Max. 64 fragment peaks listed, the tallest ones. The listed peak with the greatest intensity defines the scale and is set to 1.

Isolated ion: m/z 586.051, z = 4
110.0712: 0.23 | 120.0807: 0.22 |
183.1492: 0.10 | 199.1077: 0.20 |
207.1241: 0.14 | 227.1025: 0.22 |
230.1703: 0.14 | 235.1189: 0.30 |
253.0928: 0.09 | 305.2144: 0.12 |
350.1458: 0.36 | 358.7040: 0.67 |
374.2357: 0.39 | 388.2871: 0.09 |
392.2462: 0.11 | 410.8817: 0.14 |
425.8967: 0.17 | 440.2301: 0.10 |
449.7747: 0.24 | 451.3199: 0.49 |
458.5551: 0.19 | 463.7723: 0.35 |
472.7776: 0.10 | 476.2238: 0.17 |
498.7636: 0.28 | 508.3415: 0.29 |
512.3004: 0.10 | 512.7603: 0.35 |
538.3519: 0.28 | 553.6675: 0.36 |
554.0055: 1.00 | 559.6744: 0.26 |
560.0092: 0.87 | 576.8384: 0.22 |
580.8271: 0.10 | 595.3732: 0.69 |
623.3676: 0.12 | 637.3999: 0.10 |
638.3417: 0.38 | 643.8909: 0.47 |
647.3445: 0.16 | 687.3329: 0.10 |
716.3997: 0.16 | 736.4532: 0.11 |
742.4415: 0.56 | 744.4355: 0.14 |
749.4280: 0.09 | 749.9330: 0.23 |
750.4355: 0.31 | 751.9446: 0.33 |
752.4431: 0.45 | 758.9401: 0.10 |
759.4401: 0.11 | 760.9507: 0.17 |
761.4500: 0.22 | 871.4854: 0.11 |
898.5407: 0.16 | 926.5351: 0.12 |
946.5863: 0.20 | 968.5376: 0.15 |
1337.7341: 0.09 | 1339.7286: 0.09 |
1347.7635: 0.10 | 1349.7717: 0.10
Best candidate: (+304.21)-REGS(+79.97)PIPHDPEFGSK(+304.21)
Reliability: secure
Could also be: none
Mods: a TMTpro tag on the N-terminus, phosphorylation on S4 and a TMTpro tag on K15; Elemental formula: C88[13C]14H160N23[15N]4O33P; Calculated mass: 2340.1761 Da; Cleavages seen: 7 of 14; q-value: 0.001; From protein: Forkhead box protein K1 (FOXK1, P85037); Measured neutral mass: 2340.175 Da; Residues the ladder does not order: R1-I6, P7-D9
What each peak is: y1 +K(+304.21) at 451.3199 | y2 +S at 538.3519 | y3 +G at 595.3732 | y4 +F at 742.4415 | y5 +E at 871.4854 | y6 +P at 968.5376 | b6(2+) at 512.7603 | b9(2+) +PHD at 687.3329 | b9(3+) at 458.5551 | b4-H3PO4 at 716.3997 | b4-H3PO4(2+) at 358.7040 | b6-H3PO4 at 926.5351 | b6-H3PO4(2+) at 463.7723 | b7-H3PO4(2+) at 512.3004 | b8-H3PO4(2+) at 580.8271 | b9-H3PO4(2+) at 638.3417 | int(PHD) at 350.1458 | imm H at 110.0712 | imm F at 120.0807 | whole tag at 305.2144

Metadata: This sample is of Homo sapiens origin. Recorded for this sample: strain: HEC-50B; material: cells; time: 12 days culture; extract: phosphopeptides (Fe-NTA enrichment); mixed conditions: wild type and MAPK14 knockout, 2D monolayer and 3D spheroid; fraction: 4. Enzyme used for proteolysis: trypsin. The instrument in this experiment was Orbitrap Exploris 480; ions were fragmented by HCD.